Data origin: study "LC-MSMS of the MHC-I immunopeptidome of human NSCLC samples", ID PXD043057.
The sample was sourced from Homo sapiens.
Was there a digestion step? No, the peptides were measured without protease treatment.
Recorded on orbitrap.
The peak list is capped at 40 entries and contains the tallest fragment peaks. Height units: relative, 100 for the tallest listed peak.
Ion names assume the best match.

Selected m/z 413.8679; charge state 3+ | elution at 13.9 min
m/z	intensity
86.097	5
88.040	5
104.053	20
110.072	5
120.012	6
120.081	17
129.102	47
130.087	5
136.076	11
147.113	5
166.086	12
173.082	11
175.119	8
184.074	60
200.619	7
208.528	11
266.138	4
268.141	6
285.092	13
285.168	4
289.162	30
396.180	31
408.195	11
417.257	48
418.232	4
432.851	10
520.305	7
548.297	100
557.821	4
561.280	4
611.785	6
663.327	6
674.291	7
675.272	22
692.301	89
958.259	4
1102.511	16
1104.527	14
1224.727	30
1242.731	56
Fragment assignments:
| m/z | ion |
|---|---|
| 175.12 | y1 +R |
| 289.16 | y2 +N |
| 417.26 | y3 +K |
| 548.30 | y4 +M |
| 663.33 | y5 +D |
| 285.17 | b2 +QR |
| 692.30 | b5 +YED |
| 200.62 | y3-NH3++ |
| 266.14 | y4-NH3++ |
| 268.14 | b2-NH3 |
| 674.29 | b5-H2O |
| 675.27 | b5-NH3 |
| 408.20 | parent-NH3+++ |
| 88.04 | imm D |
| 104.05 | imm M |
| 136.08 | imm Y |
Possible peptides:
- QRYEDMKNR 99%
Formula: C50H82N18O17S
Error: -0.6 ppm
Explained intensity: 50%
Bond coverage: 6 of 8
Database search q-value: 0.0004
Protein: mRNA cap guanine-N(7) methyltransferase (RNMT, O43148)
Protein positions: 238-246